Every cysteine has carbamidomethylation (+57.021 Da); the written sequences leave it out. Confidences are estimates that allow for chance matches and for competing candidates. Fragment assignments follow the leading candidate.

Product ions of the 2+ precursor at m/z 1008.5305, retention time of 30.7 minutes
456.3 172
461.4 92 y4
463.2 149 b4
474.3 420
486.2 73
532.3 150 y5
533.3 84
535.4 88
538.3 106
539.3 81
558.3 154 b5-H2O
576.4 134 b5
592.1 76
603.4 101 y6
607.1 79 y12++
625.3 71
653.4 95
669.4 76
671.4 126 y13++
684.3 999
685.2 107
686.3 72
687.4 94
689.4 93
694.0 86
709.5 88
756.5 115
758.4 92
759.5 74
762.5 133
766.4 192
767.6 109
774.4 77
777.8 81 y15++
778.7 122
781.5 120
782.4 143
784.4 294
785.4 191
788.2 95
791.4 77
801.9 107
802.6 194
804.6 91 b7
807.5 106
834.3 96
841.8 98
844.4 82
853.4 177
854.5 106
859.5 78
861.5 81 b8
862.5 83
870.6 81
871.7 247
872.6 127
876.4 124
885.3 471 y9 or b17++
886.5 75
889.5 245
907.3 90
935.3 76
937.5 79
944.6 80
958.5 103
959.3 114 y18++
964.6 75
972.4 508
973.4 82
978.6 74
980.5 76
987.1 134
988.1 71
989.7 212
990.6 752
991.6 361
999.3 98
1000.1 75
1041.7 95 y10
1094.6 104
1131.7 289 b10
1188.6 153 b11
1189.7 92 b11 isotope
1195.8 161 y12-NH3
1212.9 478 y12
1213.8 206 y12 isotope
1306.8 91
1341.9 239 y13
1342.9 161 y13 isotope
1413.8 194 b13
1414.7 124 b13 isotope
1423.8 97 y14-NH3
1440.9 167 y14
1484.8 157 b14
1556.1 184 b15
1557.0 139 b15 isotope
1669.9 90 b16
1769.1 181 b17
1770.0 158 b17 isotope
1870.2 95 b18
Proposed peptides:
#1 VSFEIVEGNRGPQAANVTK (99%)
Modified residues: none
Formula: C87H142N26O29
Precursor error: +1.4 ppm
Bond coverage: 15 of 18
Protein's organism: Bacillus subtilis
Neutral mass: 2015.046 Da
Cleavage: one end was not made by the enzyme
Residues the ladder does not order: S2-E4, P12-Q13

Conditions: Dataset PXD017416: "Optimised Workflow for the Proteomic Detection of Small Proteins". The sample material stems from Bacillus subtilis subsp. subtilis str. 168. Digest: trypsin. Dissociation method: CID. The fragment scans are low resolution (about ±0.5 m/z).